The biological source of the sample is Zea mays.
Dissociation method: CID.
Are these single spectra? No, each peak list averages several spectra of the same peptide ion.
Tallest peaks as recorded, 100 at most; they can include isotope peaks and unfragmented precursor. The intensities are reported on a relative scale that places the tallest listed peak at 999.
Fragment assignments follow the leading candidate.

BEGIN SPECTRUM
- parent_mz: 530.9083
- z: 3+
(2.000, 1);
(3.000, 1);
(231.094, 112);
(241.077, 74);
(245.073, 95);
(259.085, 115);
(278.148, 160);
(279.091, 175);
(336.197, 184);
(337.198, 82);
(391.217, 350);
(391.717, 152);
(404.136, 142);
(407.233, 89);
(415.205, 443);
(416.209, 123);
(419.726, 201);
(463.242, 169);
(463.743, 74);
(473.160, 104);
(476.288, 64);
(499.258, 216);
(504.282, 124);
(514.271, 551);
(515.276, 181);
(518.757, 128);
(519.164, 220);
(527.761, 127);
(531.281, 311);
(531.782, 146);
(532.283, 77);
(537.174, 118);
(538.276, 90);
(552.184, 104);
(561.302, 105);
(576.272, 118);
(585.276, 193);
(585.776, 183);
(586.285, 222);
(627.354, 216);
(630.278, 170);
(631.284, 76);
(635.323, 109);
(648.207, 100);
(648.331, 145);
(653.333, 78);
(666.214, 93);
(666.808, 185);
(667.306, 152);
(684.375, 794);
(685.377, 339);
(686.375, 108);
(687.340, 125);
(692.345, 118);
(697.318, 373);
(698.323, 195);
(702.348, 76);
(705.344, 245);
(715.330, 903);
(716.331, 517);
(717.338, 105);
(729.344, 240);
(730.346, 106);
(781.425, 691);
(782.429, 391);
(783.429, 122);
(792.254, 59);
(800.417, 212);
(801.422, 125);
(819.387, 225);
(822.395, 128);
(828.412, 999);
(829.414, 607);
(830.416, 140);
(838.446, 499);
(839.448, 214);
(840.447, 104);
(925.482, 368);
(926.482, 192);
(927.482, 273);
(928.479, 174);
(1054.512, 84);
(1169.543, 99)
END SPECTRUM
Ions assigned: a2 231.094, b2-H2O 241.077, int. DE 245.073, b2 259.085, y2 278.148, int. YD 279.091, y7++ 391.217, y7++ isotope 391.717, b3-H2O 404.136, int. GIVH 407.233, y3 415.205, y3 isotope 416.209, y8++ 419.726, y9++ 463.242, y9++ isotope 463.743, int. PGIVH 504.282, y4 514.271, y4 isotope 515.276, y10-H2O++ 518.757, b4-H2O 519.164, y10++ 527.761, b4 537.174, y11-H2O++ 576.272, y11++ 585.276, y11++ isotope 585.776, y11++ 2nd isotope 586.285, y5 627.354, int. PGIVHM 635.323, b5-H2O 648.207, b5 666.214, y12++ 666.808, y12++ isotope 667.306, y6 684.375, y6 isotope 685.377, y6 2nd isotope 686.375, y7 781.425, y7 isotope 782.429, y7 2nd isotope 783.429, b7-H2O 792.254, y8 838.446, y8 isotope 839.448, y8 2nd isotope 840.447, y9 925.482, y9 isotope 926.482, y10 1054.512, y11 1169.543
Hits:
  EEYDESGPGIVHMK (99%)
Theoretical neutral mass: 1589.7032 Da
Matched intensity: 55%
Order not shown by the fragments: M13-K14